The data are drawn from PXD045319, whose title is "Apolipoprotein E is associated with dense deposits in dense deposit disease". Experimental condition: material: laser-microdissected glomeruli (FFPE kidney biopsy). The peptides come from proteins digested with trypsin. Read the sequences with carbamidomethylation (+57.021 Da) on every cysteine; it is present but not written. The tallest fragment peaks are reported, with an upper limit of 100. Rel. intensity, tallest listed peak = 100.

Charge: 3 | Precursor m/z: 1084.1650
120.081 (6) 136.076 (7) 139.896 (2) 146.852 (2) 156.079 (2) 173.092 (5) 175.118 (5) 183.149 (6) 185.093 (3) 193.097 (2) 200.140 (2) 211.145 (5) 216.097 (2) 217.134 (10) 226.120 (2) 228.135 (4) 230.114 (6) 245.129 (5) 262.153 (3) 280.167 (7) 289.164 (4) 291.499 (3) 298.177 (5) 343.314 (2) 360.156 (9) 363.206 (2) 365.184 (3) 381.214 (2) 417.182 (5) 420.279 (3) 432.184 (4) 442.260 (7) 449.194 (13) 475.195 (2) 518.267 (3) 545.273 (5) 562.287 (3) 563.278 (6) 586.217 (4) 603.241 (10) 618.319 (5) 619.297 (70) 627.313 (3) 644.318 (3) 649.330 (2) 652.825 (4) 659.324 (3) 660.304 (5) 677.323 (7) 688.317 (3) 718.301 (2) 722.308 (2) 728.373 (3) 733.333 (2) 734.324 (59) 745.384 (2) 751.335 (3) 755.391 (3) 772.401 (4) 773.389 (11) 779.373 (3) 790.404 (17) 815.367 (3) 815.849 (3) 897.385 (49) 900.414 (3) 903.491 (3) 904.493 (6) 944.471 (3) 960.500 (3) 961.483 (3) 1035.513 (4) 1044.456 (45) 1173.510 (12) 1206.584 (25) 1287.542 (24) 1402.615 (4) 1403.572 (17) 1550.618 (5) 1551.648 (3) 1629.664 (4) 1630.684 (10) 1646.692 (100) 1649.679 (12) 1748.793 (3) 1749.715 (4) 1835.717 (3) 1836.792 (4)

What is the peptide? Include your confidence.
TAGYGINILGMDPLSTPFDNEFYN(deam)GLCNR (0.99)

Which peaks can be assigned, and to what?
y13+	1646.692
y5+	619.297
y6+	734.324
y7+	897.385
y8+	1044.456
b12+	1206.584
y10+	1287.542
b8+	790.404
y3+	449.194
y9+	1173.510
b8-NH3+	773.389
int PFDNE	603.241
int PF-CO	217.134
int PFD	360.156
int PLS-H2O	280.167
b7+	677.323
immonium Y	136.076
b3+	230.114
int PL-CO	183.149
b6+	563.278
immonium F	120.081
b7-NH3+	660.304
int PLS	298.177
b2+	173.092
int LGMD	417.182
int PL	211.145
b6-H2O+	545.273
y1+	175.118
int PF	245.129
int IN	228.135
b5-H2O+	432.184
b8-H2O+	772.401
y2+	289.164
y13-NH3+	1629.664
b9+	903.491
b10+	960.500
b7-H2O+	659.324
int IN-CO	200.140
a7+	649.330

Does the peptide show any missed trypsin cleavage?
Zero.

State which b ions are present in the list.
b2, b3, b6, b7, b8, b9, b10 and b12.

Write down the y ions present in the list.
y1, y2, y3, y5, y6, y7, y8, y9, y10 and y13.